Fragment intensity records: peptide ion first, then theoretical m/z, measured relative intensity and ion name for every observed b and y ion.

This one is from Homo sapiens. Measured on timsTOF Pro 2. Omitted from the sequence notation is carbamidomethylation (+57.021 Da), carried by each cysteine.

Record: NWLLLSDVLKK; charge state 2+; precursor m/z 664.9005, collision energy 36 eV
301.130 39 = b2 / 414.214 35 = b3 / 487.360 42 = y4 /
527.298 48 = b4 / 602.387 17 = y5 / 640.382 40 = b5 /
689.419 100 = y6 / 802.503 48 = y7 / 915.587 66 = y8 /
1028.671 37 = y9

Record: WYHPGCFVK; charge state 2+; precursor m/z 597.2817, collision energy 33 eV
246.181 47 = y2 / 393.250 30 = y3 / 487.209 95 = b3 /
553.280 29 = y4 / 610.302 37 = y5 / 707.354 100 = y6 /
844.413 29 = y7 / 948.382 38 = b7 / 1007.477 27 = y8 /
1047.451 19 = b8

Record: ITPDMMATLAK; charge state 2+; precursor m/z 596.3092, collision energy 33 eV
215.139 43 = b2 / 331.234 51 = y3 / 432.282 40 = y4 /
503.319 74 = y5 / 634.359 52 = y6 / 760.337 28 = b7 /
765.400 69 = y7 / 880.427 27 = y8 / 977.479 100 = y9

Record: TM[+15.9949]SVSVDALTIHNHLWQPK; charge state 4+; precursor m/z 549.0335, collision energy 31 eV
435.191 78 = b4 / 522.223 51 = b5 / 530.278 65 = y8^2 /
558.303 54 = y4 / 586.820 100 = y9^2 / 637.344 82 = y10^2 /
671.388 72 = y5 / 693.886 45 = y11^2 / 736.318 51 = b7 /
786.918 74 = y13^2 / 808.446 63 = y6 / 922.489 61 = y7 /
1059.548 90 = y8

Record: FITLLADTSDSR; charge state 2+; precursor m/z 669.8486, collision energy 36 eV
261.160 24 = b2 / 262.151 44 = y2 / 362.207 43 = b3 /
464.210 14 = y4 / 475.292 28 = b4 / 565.258 36 = y5 /
588.376 15 = b5 / 680.285 46 = y6 / 751.322 100 = y7 /
774.440 8 = b7 / 864.406 73 = y8 / 977.490 22 = y9 /
1078.537 38 = y10 / 1191.622 7 = y11

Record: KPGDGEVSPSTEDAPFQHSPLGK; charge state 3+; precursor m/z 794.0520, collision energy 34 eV
505.775 100 = y9^2 / 541.293 82 = y10^2 / 770.368 38 = b8 /
913.489 76 = y8 / 1010.542 33 = y9

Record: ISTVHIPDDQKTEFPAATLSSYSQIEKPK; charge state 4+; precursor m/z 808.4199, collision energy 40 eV
372.261 38 = y3 / 501.303 55 = y4 / 538.298 100 = b5 /
540.290 67 = y9^2 / 583.806 52 = y10^2 / 614.387 64 = y5 /
617.825 40 = b11^2 / 651.382 42 = b6 / 690.872 62 = y12^2 /
742.446 28 = y6 / 806.404 65 = b14^2 / 810.436 42 = y15^2 /
829.478 61 = y7 / 883.970 19 = y16^2 / 976.492 49 = b18^2 /
978.489 54 = b9 / 992.541 34 = y8 / 999.015 69 = y18^2 /
1033.034 24 = b19^2 / 1079.573 24 = y9 / 1106.548 28 = b10 /
1166.605 48 = y10 / 1201.597 36 = b22^2 / 1234.643 23 = b11 /
1279.689 65 = y11